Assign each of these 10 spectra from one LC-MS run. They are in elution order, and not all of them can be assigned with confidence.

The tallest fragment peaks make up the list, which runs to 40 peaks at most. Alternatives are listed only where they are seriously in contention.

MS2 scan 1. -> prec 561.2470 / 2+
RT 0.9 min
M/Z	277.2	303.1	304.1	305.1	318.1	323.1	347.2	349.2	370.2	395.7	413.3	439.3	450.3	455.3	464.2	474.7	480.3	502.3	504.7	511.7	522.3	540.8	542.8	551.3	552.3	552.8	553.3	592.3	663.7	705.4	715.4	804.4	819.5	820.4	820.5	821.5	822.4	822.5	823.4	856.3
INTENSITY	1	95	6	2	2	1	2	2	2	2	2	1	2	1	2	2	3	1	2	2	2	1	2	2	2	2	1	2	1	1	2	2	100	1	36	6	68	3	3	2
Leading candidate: no confident match

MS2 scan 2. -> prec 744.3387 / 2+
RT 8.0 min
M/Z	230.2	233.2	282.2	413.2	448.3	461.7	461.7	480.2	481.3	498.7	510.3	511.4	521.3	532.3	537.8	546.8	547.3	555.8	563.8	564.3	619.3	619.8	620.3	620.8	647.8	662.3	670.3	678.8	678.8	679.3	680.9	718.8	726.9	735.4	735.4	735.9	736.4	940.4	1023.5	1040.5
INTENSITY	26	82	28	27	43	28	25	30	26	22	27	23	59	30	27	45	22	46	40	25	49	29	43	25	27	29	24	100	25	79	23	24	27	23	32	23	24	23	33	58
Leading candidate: HAVSNNNSDTSQTL
Posterior probability: 0.60
Alternatives: something else, 0.40
Matched peaks: 233.2 is y2, 448.3 is y4, 564.3 is b11 2+, 678.8 is b13 2+, 735.4 is precursor-H2O 2+, 1040.5 is b10

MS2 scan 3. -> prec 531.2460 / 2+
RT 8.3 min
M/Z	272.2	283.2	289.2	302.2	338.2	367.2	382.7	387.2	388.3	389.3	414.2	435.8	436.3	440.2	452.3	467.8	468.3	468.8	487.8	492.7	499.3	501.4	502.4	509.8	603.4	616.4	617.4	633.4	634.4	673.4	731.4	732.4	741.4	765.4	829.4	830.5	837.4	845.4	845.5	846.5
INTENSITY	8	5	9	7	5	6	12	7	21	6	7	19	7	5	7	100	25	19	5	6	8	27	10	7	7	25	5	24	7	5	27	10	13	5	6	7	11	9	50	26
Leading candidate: SENDDLVNR
Posterior probability: 0.99
Organism: Saccharomyces cerevisiae; Order taken from the database: N8-R9
Matched peaks: 272.2 is y2-NH3, 289.2 is y2, 388.3 is y3, 389.3 is y3 iso1, 487.8 is y8 2+, 501.4 is y4, 502.4 is y4 iso1, 616.4 is y5, 617.4 is y5 iso1, 731.4 is y6, 732.4 is y6 iso1, 845.5 is y7, 846.5 is y7 iso1

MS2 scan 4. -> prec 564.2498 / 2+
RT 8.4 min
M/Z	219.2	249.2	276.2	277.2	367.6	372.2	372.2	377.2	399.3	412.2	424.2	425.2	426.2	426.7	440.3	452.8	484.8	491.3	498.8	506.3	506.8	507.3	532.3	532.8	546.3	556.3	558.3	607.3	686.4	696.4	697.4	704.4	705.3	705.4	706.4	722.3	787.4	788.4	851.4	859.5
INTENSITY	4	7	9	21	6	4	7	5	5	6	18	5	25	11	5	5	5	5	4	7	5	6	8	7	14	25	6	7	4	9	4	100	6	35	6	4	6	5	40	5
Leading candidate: FEM[+15.9949]PTETEK
Posterior probability: 0.99
Organism: Saccharomyces cerevisiae; Order taken from the database: F1-E2, E8-K9
Matched peaks: 249.2 is a2, 276.2 is y2, 277.2 is b2, 377.2 is y3, 424.2 is b3, 425.2 is b3 iso1, 426.2 is y7 2+, 506.3 is y4, 607.3 is y5, 686.4 is y6-H2O, 704.4 is y6, 705.3 is y6 iso1, 851.4 is y7

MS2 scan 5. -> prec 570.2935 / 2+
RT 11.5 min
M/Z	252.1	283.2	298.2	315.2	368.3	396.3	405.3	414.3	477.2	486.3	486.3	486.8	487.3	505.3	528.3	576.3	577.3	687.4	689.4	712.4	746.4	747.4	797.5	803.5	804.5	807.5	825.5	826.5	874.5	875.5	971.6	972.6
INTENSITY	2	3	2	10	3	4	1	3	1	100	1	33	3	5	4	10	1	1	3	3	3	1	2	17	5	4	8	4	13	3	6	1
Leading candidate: LYHNPSLPAQ
Posterior probability: 0.80
Alternatives: something else, 0.20
Matched peaks: 298.2 is y3-NH3, 315.2 is y3, 396.3 is b3-H2O, 414.3 is b3, 528.3 is b4, 712.4 is b6, 797.5 is a7, 807.5 is b7-H2O, 825.5 is b7, 826.5 is b7 iso1

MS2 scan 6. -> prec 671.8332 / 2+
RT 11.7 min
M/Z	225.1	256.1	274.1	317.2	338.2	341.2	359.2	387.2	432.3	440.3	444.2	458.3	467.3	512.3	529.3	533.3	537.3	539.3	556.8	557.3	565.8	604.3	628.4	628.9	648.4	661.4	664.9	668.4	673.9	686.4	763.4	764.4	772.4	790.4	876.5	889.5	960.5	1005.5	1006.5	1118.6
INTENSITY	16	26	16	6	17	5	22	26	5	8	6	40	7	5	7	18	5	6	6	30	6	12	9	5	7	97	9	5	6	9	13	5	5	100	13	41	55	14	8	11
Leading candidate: SHIEIDDSTGLR
Posterior probability: 0.90
Organism: Saccharomyces cerevisiae; Order taken from the database: S8-R12
Matched peaks: 225.1 is b2, 338.2 is b3, 467.3 is b4, 533.3 is y5, 628.4 is y11 2+, 648.4 is y6, 763.4 is y7, 764.4 is y7 iso1, 876.5 is y8, 1005.5 is y9, 1006.5 is y9 iso1, 1118.6 is y10

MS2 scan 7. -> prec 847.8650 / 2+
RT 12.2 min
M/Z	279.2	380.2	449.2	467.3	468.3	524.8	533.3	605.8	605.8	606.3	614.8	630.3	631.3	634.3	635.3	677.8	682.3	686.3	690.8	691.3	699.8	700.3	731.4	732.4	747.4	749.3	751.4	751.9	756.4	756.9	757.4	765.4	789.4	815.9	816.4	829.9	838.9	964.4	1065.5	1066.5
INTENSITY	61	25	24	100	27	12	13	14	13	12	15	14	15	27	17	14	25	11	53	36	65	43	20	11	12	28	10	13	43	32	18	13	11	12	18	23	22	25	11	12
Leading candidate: KDDFQDSQTYSTIM[+15.9949]
Posterior probability: 0.99
Organism: Saccharomyces cerevisiae; Order taken from the database: K1-Q5, S7-Q8
Matched peaks: 279.2 is y2, 380.2 is y3, 449.2 is y4-H2O, 467.3 is y4, 468.3 is y4 iso1, 533.3 is b9 2+, 606.3 is a5, 614.8 is b10 2+, 630.3 is y5, 634.3 is b5, 731.4 is y6 or b6-H2O, 749.3 is b6, 765.4 is b13 2+, 838.9 is precursor-H2O 2+, 964.4 is b8, 1065.5 is b9

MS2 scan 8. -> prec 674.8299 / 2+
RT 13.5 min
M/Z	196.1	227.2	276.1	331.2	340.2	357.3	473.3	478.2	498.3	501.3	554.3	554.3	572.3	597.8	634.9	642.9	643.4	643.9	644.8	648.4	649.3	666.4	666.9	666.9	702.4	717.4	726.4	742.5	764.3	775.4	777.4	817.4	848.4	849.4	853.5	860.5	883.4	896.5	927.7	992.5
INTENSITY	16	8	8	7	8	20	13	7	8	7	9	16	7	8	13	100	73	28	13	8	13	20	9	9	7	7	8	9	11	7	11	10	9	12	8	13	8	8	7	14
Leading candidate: KLDGSFEM[+15.9949]VVAH
Posterior probability: 0.99
Organism: Saccharomyces cerevisiae; Order taken from the database: K1-D3, G4-S5, M8-V10, A11-H12
Matched peaks: 227.2 is y2, 340.2 is b3-NH3, 357.3 is b3, 473.3 is a5, 501.3 is b5, 554.3 is y5-H2O or y10 2+, 572.3 is y5, 648.4 is b6, 777.4 is b7, 848.4 is y7, 896.5 is a8, 992.5 is y9

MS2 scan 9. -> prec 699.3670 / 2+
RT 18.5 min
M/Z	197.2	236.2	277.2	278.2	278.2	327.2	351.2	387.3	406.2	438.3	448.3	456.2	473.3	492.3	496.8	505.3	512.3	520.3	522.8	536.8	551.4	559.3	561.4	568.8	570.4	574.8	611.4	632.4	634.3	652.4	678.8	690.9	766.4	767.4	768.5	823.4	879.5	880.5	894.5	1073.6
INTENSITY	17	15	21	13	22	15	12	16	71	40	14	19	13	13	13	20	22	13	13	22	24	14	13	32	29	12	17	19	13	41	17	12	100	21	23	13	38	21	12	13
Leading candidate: FEELINTIYQK
Posterior probability: 0.99
Organism: Saccharomyces cerevisiae; Order taken from the database: F1-E2, Y9-K11
Matched peaks: 277.2 is b2, 406.2 is b3, 438.3 is y3, 496.8 is y8 2+, 551.4 is y4, 561.4 is y9 2+, 632.4 is b5, 652.4 is y5, 766.4 is y6, 767.4 is y6 iso1, 879.5 is y7, 880.5 is y7 iso1

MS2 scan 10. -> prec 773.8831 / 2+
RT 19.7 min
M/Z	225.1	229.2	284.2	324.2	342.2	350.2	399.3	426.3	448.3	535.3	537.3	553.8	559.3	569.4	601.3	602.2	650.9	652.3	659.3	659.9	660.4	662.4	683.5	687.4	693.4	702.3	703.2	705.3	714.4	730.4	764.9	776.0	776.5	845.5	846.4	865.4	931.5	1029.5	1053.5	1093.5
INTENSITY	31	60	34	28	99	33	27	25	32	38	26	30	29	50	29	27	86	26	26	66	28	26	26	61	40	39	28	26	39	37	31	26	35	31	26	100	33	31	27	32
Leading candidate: DIIIGGLYGHM[+15.9949]NID
Posterior probability: 0.45
Alternatives: something else, 0.55
Matched peaks: 229.2 is b2, 324.2 is b3-H2O, 342.2 is b3, 569.4 is b6, 650.9 is b12 2+ or y12-H2O 2+, 659.9 is y12 2+, 702.3 is y6, 764.9 is precursor-H2O 2+, 845.5 is b8, 865.4 is y7

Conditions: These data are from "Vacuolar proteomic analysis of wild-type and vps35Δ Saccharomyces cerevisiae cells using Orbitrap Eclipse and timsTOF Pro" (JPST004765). Sampled organism(s): Saccharomyces cerevisiae. Label-free proteomics of vacuoles isolated from wild-type and vps35Δ (retromer-deficient) Saccharomyces cerevisiae BY4741 cells harvested at stationary phase. The aim is to identify retromer cargoes that accumulate on vacuoles when retromer fails and that promote vacuolar membrane curvature linked to lipid droplet degradation. Recorded for this sample: strain: BY4741; material: isolated vacuoles; genotype: wild type; time: stationary phase. Digestion enzyme: trypsin. The fragment scans are low resolution (about ±0.5 m/z).